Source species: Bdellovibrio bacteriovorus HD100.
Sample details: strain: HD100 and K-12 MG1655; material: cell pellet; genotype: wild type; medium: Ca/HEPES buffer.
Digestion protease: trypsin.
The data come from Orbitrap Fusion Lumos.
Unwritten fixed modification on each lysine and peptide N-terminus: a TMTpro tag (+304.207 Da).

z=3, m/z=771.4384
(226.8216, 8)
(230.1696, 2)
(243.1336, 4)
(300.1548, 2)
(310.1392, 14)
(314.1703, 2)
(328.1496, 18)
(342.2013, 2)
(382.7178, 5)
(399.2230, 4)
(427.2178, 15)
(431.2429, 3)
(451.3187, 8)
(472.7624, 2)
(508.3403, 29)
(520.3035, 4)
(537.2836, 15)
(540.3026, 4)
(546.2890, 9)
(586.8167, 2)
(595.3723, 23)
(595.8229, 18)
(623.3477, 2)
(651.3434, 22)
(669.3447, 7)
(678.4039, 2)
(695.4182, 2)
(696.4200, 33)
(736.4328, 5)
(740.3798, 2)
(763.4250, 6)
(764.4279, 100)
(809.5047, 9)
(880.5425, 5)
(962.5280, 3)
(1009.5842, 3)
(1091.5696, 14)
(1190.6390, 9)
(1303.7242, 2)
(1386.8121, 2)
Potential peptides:
1) TNMIPTEVLEAITSGK (confident)
Mods: only the fixed ones
Elemental formula: C89[13C]14H176N20[15N]4O32S
Mass error: -0.9 ppm
Protein's organism: Bdellovibrio bacteriovorus
Assignments: int(LE) (243.13), int(PTE-H2O) (310.14), int(LEA) (314.17), int(PTE) (328.15), int(EVL) (342.20), int(PTEV) (427.22), y1 (451.32), y2 (508.34), b2 (520.30), int(PTEVL) (540.30), y3 (595.37), a3 (623.35), b3 (651.34), int(PTEVLE) (669.34), y4-H2O (678.40), y4 (696.42), a4 (736.43), b4 (764.43), y5 (809.50), y6 (880.54), b6 (962.53), y7 (1009.58), b7 (1091.57), b8 (1190.64), b9 (1303.72)